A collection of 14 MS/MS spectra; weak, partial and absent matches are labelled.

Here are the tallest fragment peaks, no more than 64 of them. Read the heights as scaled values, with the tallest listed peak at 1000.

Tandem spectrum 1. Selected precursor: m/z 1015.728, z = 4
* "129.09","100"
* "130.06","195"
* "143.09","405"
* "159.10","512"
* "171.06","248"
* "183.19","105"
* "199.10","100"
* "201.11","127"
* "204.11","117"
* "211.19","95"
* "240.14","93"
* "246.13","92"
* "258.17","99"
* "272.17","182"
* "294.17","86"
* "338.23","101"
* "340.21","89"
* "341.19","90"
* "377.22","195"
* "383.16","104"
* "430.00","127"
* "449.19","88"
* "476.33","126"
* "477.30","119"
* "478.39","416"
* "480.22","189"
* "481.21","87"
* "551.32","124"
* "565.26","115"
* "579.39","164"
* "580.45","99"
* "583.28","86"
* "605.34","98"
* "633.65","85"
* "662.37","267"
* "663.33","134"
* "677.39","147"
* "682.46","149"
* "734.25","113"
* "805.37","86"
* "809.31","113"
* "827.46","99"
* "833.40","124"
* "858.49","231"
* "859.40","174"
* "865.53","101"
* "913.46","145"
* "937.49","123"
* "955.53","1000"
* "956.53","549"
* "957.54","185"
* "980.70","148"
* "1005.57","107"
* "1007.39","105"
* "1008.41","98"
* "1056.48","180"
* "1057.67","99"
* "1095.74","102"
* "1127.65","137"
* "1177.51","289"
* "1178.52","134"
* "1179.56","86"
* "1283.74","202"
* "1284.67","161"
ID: none found

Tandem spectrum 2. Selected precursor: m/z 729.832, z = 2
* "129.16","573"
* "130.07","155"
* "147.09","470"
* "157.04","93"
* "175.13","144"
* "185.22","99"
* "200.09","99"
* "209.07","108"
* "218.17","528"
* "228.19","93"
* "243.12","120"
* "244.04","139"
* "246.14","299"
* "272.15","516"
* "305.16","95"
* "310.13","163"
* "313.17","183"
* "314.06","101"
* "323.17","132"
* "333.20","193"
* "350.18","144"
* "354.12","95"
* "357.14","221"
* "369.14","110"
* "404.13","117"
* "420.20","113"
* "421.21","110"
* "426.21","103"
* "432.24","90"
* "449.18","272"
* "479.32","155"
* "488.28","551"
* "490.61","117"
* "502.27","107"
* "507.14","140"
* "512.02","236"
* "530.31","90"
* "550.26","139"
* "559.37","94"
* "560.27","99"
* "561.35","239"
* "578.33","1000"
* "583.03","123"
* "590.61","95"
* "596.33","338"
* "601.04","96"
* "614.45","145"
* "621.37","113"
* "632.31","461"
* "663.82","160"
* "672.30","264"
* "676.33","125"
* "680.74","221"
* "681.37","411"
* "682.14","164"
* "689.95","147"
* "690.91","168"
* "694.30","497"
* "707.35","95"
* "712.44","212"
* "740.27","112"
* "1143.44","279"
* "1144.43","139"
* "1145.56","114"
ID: RSS(+79.97)LNSINSSDAK
Chance of being right: 0.70
Other candidates: RSSLNS(+79.97)INSSDAK, probability 0.15; RS(+79.97)SLNSINSSDAK, probability 0.10
The doubt is over which residue is modified.
Explained peaks (first sequence): a1 at 129.16 | y2 at 218.17 | y1 at 147.09 | b11-H3PO4 at 1143.44 | y3 at 333.20 | b3-H3PO4 at 313.17 | y5 or b4-NH3 at 507.14 | b2 at 244.04 | b11-H3PO4 iso1 at 1144.43 | y6 or b5-NH3 at 621.37 | y4 at 420.20 | b7-H3PO4 at 740.27 | b4-H3PO4 at 426.21 | y2-H2O at 200.09 | b6-H2O at 707.35

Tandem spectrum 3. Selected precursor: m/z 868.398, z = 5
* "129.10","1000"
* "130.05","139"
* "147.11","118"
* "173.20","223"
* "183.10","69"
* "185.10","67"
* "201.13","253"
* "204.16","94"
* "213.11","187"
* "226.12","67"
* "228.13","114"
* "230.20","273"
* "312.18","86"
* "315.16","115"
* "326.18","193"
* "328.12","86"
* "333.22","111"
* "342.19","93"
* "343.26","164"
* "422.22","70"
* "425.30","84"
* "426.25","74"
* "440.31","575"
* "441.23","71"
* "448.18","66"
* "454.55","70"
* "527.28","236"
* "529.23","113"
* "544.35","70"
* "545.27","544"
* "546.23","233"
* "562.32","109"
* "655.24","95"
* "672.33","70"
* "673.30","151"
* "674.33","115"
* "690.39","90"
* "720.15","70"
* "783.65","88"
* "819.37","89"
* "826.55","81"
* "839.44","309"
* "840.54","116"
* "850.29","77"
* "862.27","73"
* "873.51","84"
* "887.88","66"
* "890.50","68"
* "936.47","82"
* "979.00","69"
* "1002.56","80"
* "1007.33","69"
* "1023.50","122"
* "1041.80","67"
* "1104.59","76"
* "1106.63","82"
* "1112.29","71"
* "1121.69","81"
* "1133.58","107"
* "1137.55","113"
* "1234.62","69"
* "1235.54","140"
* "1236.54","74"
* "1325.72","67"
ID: unidentified

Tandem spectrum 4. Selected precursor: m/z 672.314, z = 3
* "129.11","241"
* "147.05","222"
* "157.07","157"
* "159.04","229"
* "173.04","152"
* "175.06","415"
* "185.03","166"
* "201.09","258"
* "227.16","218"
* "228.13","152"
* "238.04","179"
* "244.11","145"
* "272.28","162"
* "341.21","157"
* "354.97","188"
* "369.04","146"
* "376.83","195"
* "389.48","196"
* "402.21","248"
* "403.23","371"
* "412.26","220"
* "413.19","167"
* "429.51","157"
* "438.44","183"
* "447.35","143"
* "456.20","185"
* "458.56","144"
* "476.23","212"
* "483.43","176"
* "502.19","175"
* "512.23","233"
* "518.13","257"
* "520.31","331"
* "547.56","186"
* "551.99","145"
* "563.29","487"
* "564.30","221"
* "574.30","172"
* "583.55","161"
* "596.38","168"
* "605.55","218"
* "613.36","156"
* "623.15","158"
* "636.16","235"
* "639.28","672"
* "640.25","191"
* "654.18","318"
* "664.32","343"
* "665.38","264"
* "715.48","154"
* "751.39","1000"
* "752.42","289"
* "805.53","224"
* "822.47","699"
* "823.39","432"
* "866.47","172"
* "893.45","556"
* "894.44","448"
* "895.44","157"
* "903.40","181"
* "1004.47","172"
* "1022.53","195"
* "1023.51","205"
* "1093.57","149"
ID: no peptide assigned

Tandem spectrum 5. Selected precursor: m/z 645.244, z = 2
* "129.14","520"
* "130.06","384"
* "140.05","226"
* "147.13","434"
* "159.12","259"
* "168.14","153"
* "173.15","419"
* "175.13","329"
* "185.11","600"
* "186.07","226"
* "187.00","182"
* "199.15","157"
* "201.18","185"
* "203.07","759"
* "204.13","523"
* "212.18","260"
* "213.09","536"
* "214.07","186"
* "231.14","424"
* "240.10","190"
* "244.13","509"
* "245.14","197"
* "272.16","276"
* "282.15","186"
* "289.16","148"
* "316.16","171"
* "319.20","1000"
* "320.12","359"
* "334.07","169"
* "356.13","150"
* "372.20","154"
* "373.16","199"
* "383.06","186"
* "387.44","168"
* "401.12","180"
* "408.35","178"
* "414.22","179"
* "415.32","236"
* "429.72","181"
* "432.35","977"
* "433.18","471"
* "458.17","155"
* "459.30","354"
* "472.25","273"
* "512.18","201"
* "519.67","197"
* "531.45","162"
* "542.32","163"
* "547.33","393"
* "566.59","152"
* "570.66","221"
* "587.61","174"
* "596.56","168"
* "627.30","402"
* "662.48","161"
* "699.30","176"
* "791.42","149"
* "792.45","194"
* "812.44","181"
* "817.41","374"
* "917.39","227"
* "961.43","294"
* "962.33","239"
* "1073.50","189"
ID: TET(+79.97)SEDDLGDK
Chance of being right: 0.70
Other candidates: TETS(+79.97)EDDLGDK, probability 0.30
The doubt is over which residue is modified.
Explained peaks (first sequence): y3 at 319.20 | y4 at 432.35 | a2 at 203.07 | b2-H2O at 213.09 | y1-H2O at 129.14 | y2-H2O at 244.13 | y1 at 147.13 | b2 at 231.14 | y5 at 547.33 | y9-H3PO4 at 961.43 | b4-H3PO4 at 401.12 | prec-H3PO4(2+) at 596.56 | y6 at 662.48 | y7 at 791.42

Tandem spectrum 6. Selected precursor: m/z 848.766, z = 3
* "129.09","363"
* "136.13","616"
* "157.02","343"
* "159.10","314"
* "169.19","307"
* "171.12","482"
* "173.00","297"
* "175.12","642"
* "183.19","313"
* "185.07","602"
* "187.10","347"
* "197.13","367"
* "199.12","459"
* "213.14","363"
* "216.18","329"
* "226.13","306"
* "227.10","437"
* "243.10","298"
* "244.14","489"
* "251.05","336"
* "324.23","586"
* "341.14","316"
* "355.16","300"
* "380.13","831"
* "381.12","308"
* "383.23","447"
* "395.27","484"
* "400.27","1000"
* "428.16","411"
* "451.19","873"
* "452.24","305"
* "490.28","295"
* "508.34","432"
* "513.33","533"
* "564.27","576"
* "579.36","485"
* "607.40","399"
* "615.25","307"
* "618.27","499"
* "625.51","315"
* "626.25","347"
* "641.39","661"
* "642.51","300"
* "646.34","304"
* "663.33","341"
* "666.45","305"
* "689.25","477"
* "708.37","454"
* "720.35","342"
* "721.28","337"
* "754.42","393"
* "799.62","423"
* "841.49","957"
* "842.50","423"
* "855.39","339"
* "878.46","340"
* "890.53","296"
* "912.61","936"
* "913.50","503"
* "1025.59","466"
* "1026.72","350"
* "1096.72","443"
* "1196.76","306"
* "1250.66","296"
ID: NTETSRPS(+79.97)PEAVVALASLQLPAGR
Chance of being right: 0.85
Other candidates: NTET(+79.97)SRPSPEAVVALASLQLPAGR, probability 0.05; NTETS(+79.97)RPSPEAVVALASLQLPAGR, probability 0.05
The doubt is over which residue is modified.
Explained peaks (first sequence): y4 at 400.27 | y8 at 841.49 | y9 at 912.61 | y6 at 641.39 | y1 at 175.12 | y5 at 513.33 | y9 iso1 at 913.50 | b6 at 689.25 | y10 at 1025.59 | y11 at 1096.72 | y8 iso1 at 842.50 | b4-H2O or b8-H3PO4(2+) at 428.16 | y7 at 754.42 | y10 iso1 at 1026.72 | b8-H3PO4 at 855.39 | b2 at 216.18 | y6 iso1 at 642.51 | b3(2+) at 173.00 | b11 at 1250.66

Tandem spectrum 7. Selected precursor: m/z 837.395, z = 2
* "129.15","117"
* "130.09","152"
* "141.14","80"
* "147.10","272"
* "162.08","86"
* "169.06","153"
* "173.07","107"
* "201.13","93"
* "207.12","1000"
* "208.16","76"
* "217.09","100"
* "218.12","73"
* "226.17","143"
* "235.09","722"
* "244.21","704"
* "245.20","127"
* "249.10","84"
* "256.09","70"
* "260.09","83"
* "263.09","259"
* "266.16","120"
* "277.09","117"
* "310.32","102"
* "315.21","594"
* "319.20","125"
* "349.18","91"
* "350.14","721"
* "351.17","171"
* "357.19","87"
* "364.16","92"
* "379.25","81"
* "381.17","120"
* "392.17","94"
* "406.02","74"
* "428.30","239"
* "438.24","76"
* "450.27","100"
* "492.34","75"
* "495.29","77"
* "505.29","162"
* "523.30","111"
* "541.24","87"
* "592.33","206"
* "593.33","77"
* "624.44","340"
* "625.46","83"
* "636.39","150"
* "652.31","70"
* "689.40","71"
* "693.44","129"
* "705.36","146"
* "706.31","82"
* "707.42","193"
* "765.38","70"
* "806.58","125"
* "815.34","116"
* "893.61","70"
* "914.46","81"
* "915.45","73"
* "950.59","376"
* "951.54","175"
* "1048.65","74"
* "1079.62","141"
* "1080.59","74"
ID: SFDFEGSLS(+79.97)PVIAPK
Chance of being right: 0.95
Explained peaks: a2 at 207.12 | b2 at 235.09 | b3 at 350.14 | y2 at 244.21 | y3 at 315.21 | y10-H3PO4 at 950.59 | y6 at 624.44 | y1 at 147.10 | y4 at 428.30 | y10-H3PO4 iso1 at 951.54 | b3 iso1 at 351.17 | y1-NH3 at 130.09 | y2-H2O at 226.17 | y11-H3PO4 at 1079.62 | y7-H3PO4 at 693.44 | y8-H3PO4 at 806.58 | y1-H2O at 129.15 | b2-H2O at 217.09 | y6 iso1 at 625.46 | y11-H3PO4 iso1 at 1080.59 | y10 at 1048.65 | y9-H3PO4 at 893.61

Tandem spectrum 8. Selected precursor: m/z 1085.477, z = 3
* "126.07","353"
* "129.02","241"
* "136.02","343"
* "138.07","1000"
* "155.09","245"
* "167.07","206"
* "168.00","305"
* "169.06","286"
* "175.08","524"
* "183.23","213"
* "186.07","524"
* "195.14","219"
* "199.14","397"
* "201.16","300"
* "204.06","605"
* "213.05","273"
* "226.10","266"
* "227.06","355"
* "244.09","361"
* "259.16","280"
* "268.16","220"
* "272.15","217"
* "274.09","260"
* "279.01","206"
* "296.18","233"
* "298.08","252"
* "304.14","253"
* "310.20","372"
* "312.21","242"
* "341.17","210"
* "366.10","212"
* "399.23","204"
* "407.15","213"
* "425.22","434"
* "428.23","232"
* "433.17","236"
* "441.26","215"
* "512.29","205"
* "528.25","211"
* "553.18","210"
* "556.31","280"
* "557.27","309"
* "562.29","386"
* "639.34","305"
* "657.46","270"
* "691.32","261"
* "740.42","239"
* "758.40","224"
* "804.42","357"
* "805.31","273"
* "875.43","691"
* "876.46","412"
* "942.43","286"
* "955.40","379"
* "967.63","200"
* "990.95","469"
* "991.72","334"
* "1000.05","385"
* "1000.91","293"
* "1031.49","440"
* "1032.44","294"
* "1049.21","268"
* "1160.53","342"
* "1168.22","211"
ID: unknown

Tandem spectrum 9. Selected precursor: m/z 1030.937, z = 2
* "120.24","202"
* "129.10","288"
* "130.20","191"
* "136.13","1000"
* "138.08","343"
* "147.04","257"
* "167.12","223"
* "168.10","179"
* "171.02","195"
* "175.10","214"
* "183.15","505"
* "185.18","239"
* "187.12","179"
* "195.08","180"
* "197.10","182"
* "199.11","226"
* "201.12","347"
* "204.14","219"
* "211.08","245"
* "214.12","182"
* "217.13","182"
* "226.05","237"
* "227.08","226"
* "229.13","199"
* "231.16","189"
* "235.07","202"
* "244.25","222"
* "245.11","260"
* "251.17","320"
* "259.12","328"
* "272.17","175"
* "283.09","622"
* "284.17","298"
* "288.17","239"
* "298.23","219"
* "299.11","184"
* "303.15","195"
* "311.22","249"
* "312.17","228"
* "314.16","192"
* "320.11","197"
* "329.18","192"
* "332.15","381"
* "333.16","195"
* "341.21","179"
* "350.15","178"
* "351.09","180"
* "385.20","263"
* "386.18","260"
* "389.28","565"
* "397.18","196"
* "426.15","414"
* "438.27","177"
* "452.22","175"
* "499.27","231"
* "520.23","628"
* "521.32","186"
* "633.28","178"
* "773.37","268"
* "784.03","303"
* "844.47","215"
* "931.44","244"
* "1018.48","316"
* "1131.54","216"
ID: YFDSFGDLSSAS(+79.97)AIMGNAK
Chance of being right: 0.85
Other candidates: YFDSFGDLSS(+79.97)ASAIMGNAK, probability 0.10
The doubt is over which residue is modified.
Explained peaks (first sequence): y5 at 520.23 | a2 at 283.09 | y4 at 389.28 | b3 at 426.15 | y3 at 332.15 | y2-NH3 at 201.12 | y11-H3PO4 at 1018.48 | y1-H2O at 129.10 | y8-H3PO4 at 773.37 | y1 at 147.04 | b2 at 311.22 | y10-H3PO4 at 931.44 | y12-H3PO4 at 1131.54 | y9-H3PO4 at 844.47 | y3-H2O at 314.16 | y5 iso1 at 521.32 | y6 at 633.28

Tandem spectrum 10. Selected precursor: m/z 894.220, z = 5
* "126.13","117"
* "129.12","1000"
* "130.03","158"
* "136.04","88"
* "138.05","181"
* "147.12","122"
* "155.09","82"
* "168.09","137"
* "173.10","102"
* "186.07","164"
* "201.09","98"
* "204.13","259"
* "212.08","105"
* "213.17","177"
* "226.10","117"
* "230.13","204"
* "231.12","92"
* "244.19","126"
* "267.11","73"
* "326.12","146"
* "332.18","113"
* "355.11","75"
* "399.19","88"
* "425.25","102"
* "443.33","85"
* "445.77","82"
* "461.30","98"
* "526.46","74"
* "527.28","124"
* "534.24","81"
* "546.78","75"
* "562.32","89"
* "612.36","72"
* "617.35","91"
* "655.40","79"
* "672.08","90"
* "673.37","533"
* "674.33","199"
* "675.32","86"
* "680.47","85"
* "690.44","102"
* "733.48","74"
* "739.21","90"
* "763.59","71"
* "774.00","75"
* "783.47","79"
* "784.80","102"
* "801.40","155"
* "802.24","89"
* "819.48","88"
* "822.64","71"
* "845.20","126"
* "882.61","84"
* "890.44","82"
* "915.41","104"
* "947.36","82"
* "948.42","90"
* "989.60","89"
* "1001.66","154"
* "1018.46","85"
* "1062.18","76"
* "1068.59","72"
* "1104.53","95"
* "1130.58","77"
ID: no confident match

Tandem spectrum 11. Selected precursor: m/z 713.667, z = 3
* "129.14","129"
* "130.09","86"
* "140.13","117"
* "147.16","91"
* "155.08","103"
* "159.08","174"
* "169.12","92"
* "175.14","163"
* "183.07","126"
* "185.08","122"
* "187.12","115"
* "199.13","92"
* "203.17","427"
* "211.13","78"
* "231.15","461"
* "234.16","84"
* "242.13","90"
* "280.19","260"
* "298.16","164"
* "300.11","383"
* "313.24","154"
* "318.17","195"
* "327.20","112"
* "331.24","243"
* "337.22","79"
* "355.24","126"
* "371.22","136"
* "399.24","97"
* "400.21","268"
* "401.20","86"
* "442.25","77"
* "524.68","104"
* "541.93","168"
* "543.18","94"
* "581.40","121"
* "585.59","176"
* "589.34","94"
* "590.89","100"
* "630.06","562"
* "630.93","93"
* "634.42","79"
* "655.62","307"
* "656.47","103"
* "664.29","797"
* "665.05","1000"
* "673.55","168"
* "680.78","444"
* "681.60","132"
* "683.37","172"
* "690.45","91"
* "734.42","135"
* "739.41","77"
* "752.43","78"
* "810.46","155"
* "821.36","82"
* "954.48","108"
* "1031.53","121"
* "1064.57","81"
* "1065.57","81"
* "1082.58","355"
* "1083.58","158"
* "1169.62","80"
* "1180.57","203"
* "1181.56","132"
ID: TESVTSGPLSPEGSPSKS(+79.97)PSK
Chance of being right: 0.70
Other candidates: TESVTSGPLSPEGSPS(+79.97)KSPSK, probability 0.20; TESVTSGPLSPEGS(+79.97)PSKSPSK, probability 0.10
The doubt is over which residue is modified.
Explained peaks (first sequence): b2 at 231.15 | prec-H3PO4(3+) at 680.78 | a2 at 203.17 | b3-H2O at 300.11 | y11-H3PO4 at 1082.58 | y3 at 331.24 | y11 at 1180.57 | b3 at 318.17 | y7 at 810.46 | y3-H2O at 313.24 | y11 iso1 at 1181.56 | y1-H2O at 129.14 | y9 at 954.48 | y11(2+) at 590.89 | b4-H2O at 399.24 | y14-H3PO4(2+) at 690.45 | y1 at 147.16 | y2 at 234.16 | b17(2+) at 821.36 | y12-H3PO4 at 1169.62 | y14(2+) at 739.41

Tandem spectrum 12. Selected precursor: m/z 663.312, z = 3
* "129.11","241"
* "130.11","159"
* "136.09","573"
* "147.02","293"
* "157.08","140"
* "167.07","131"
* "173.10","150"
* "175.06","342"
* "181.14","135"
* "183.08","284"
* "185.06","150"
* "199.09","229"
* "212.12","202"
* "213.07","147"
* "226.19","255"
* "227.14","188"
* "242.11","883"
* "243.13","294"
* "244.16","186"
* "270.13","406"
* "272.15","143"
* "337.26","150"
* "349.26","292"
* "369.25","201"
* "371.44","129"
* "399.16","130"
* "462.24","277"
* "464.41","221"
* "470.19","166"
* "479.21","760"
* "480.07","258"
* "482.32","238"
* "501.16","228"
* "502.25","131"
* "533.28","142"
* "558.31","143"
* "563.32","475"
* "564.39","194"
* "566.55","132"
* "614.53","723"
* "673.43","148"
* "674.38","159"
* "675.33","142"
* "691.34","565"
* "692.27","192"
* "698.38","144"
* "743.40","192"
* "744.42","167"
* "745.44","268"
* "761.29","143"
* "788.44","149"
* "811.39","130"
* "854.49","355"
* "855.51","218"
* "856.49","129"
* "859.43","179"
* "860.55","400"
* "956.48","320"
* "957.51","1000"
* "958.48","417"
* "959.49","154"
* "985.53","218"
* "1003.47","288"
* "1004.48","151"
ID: KPS(+79.97)PPSSLEMYQTLSSR
Chance of being right: 0.65
Other candidates: KPSPPSS(+79.97)LEMYQTLSSR, probability 0.25; KPSPPS(+79.97)SLEMYQTLSSR, probability 0.05
The doubt is over which residue is modified.
Explained peaks (first sequence): y10(2+) at 614.53 | imm(Y) at 136.09 | y6 at 691.34 | y5 at 563.32 | y7 at 854.49 | y1 at 175.06 | y3 at 349.26 | b9 at 1003.47 | y4 at 462.24 | b2 at 226.19 | y8 at 985.53 | y7 iso1 at 855.51 | y5 iso1 at 564.39 | y6 iso1 at 692.27 | b6 or y6-NH3 at 674.38 | b9 iso1 at 1004.48 | b7 at 761.29 | y1-H2O at 157.08 | b14-H2O(2+) at 811.39

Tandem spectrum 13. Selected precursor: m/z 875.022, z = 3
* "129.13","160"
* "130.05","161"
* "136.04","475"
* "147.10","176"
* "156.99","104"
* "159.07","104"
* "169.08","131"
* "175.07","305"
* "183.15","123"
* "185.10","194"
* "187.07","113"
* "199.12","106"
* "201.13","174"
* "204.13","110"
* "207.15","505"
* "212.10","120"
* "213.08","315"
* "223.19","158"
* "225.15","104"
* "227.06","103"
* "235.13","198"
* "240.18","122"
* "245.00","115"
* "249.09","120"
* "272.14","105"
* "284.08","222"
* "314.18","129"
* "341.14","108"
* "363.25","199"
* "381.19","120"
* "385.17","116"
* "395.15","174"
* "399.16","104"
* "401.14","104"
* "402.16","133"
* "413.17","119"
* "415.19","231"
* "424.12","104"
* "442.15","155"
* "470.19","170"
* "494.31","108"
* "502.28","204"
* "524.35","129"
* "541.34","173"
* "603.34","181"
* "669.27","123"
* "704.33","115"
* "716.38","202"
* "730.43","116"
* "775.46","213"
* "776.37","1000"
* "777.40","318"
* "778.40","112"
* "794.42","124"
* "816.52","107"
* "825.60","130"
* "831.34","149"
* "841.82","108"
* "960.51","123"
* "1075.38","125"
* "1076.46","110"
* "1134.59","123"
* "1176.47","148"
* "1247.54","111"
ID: SFQVS(+79.97)DEQYPDATDEDLTSHMK
Chance of being right: 0.75
Other candidates: SFQVSDEQY(+79.97)PDATDEDLTSHMK, probability 0.25
The doubt is over which residue is modified.
Explained peaks (first sequence): a2 at 207.15 | imm(Y) at 136.04 | y3 at 415.19 | y4 at 502.28 | y6 at 716.38 | b3 at 363.25 | b2 at 235.13 | y5 at 603.34 | y1 at 147.10 | y1-NH3 at 130.05 | y1-H2O at 129.13 | y7 at 831.34 | y10 at 1176.47 | y9 at 1075.38 | y8 at 960.51 | y13(2+) at 730.43 | y11 at 1247.54

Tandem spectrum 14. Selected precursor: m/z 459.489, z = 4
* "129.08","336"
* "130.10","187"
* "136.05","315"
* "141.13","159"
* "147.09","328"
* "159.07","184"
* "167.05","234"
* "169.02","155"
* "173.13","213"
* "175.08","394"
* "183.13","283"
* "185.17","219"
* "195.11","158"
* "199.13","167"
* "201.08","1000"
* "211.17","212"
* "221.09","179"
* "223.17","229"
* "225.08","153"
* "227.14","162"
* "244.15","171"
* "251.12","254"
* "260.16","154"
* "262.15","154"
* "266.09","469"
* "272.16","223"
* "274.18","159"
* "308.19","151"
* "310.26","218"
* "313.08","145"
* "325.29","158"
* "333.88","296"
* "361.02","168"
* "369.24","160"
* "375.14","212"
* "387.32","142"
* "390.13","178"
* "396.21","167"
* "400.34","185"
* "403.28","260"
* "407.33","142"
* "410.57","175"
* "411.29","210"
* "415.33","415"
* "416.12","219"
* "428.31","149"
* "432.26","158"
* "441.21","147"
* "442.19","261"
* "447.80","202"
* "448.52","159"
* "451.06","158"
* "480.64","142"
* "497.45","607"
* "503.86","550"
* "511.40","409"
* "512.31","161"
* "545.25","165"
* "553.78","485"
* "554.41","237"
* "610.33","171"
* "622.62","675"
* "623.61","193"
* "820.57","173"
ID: DIS(+79.97)PVHLVVETHRPR
Chance of being right: 0.99
Explained peaks: a2 at 201.08 | y10(2+) at 622.62 | y8(2+) at 497.45 | y9(2+) at 553.78 | y10(3+) at 415.33 | y1 at 175.08 | y5(2+) at 333.88 | y2 at 272.16 | b2-H2O at 211.17 | y3-NH3 at 411.29 | y7(2+) at 447.80 | b3 at 396.21 | y3 at 428.31

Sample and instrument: This sample is of Mus musculus origin. Instrument: Orbitrap Fusion Lumos. Low-resolution MS/MS; allow 0.5 m/z on fragment masses.